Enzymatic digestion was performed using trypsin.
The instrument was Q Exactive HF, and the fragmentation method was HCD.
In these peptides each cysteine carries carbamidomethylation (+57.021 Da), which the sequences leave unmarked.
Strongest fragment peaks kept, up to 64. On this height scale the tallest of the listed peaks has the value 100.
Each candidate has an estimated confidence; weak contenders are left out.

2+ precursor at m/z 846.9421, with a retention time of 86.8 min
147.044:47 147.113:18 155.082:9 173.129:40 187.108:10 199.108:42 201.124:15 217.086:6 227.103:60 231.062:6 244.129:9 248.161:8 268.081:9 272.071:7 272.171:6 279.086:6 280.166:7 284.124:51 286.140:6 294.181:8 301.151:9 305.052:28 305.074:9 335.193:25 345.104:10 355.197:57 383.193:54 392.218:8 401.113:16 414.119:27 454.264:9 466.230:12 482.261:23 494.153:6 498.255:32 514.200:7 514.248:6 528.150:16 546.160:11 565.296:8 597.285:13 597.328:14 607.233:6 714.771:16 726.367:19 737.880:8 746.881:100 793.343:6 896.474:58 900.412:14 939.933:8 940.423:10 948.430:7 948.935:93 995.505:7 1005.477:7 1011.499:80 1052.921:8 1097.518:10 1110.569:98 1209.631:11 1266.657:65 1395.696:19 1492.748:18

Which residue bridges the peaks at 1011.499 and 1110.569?
Observed difference: 99.070. Matching residue: valine (V). Residue mass: 99.068.

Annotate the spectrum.
y14(2+)	746.881
y10	1110.569
y9	1011.499
y12	1266.657
int. PE	227.103
y8	896.474
int. PEGV	383.193
int. PEG	284.124
int. PE-CO	199.108
a2	173.129
y4	498.255
y3	335.193
int. PEGVV	482.261
y6	726.367
y13	1395.696
y1	147.113
y14	1492.748
b2	201.124
y5	597.328
int. PEGVVD	597.285
b5-H2O	466.230
y11	1209.631
y2	248.161
y14-H2O(2+)	737.880
b6-H2O	565.296
b3-H2O	280.166
int. EGV	286.140

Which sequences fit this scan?
SLPEGVVDGIEVYSTK, 99%